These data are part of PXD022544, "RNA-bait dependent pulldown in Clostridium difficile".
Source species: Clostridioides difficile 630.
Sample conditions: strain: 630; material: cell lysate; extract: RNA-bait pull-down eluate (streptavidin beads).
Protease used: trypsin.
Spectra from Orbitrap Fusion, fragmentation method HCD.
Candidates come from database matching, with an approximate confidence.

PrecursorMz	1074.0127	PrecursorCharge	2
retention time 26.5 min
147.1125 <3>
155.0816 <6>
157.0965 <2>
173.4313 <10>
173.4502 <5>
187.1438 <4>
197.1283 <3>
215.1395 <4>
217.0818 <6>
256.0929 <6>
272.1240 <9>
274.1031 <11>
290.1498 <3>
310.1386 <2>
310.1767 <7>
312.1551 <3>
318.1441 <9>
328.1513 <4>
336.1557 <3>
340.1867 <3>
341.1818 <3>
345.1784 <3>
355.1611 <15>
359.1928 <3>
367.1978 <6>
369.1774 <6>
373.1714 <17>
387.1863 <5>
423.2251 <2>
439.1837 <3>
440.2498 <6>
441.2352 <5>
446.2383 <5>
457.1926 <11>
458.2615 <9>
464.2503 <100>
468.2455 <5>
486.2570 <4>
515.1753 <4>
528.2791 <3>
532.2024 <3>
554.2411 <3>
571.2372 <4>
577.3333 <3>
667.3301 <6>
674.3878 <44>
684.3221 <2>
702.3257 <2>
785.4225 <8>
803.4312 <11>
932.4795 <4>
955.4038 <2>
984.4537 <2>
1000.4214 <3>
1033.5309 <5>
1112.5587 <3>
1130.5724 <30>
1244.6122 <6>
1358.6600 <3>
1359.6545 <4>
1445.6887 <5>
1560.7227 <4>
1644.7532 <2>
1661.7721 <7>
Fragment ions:
y1 +K 147.1125
y2 +Y 310.1767
y3 +G 367.1978
y4 +P 464.2503
y5 +L 577.3333
y6 +P 674.3878
y7 +E 803.4312
y8 +E 932.4795
y9 +T 1033.5309
y10 +P 1130.5724
y11 +N 1244.6122
y12 +N 1358.6600
y13 +S 1445.6887
y14 +D 1560.7227
y15 +T 1661.7721
b2 +VG 157.0965
b3 +D 272.1240
b4 +T 373.1714
b5 +I 486.2570
b7 +TD 702.3257
y4-18 446.2383
y7-18 785.4225
y10-18 1112.5587
y15-17 1644.7532
b4-18 355.1611
b5-18 468.2455
b7-18 684.3221
b10-17 1000.4214
a4 345.1784
a5 458.2615
int PG 155.0816
int TI-28 187.1438
int TI-18 197.1283
int TI 215.1395
int DT 217.0818
int GDT-18 256.0929
int GDT 274.1031
int PTE-18 310.1386
int PGY 318.1441
int PTE 328.1513
int EPL 340.1867
int GDTI 387.1863
int PTEE 457.1926
int PLPGY 528.2791
int PTEEPL 667.3301
y12 M+1 1359.6545
Putative peptide: VGDTITDSNNPTEEPLPGYK (99%)
Modifications: none
Chemical formula: C92H143N23O36
Theoretical neutral mass: 2146.0066 Da
Precursor error: +2.0 ppm
Matched intensity: 85%
Cleavages seen: 18 of 19
Observed mass: 2146.011 Da